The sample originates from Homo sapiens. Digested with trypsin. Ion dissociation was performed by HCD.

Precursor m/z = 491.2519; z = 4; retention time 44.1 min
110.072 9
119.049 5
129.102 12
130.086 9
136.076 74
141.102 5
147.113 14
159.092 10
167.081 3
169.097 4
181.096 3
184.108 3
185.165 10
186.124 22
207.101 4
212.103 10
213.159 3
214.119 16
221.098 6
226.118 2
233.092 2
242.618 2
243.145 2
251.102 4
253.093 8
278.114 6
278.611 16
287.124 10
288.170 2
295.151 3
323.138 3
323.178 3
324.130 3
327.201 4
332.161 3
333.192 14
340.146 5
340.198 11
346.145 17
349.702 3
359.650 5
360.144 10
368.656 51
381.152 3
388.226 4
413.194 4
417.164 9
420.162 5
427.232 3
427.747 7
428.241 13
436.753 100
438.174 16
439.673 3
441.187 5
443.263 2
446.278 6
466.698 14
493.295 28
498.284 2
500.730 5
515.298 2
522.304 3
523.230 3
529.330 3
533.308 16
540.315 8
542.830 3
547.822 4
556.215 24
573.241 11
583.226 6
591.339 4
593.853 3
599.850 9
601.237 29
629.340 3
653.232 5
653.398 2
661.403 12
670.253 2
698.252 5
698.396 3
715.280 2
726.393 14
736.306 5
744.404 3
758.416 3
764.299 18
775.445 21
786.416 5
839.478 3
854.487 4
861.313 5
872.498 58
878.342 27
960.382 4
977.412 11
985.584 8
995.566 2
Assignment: GGAHDYYNVLPNKSLWK, 99%
Modified residues: none
Formula: C91H132N24O25
Error: -0.5 ppm
Bond coverage: 12 of 16
Observed mass: 1960.978 Da
Peak identities: 436.753 (y7++), 136.076 (imm(Y)), 872.498 (y7), 601.237 (b6), 493.295 (y8++), 878.342 (b8), 186.124 (int NV-CO), 775.445 (y6), 764.299 (b7), 438.174 (b5), 533.308 (y4), 214.119 (int NV), 147.113 (y1), 333.192 (y2), 726.393 (int PNKSLW), 428.241 (y7-NH3++), 661.403 (y5), 129.102 (y1-H2O), 977.412 (b9), 573.241 (a6), 340.198 (int PNK), 212.103 (int PN), 185.165 (int VL-CO), 159.092 (imm(W)), 599.850 (y10++), 110.072 (imm(H)), 130.086 (y1-NH3), 253.093 (int HD), 985.584 (y8), 540.315 (int PNKSL), 427.747 (y7-H2O++), 583.226 (b6-H2O), 446.278 (y3), 278.114 (int YN), 420.162 (b5-H2O), 861.313 (b8-NH3), 736.306 (a7), 327.201 (int NVL), 591.339 (y10-NH3++), 960.382 (b9-NH3), 854.487 (y7-H2O), 388.226 (y6++), 439.673 (b8++), 427.232 (int PNKS), 381.152 (int GAHD), 758.416 (y6-NH3), 542.830 (y9++), 324.130 (int AHD), 213.159 (int VL), 184.108 (int PN-CO), 515.298 (y4-H2O), 443.263 (int NKSL), 243.145 (int NK)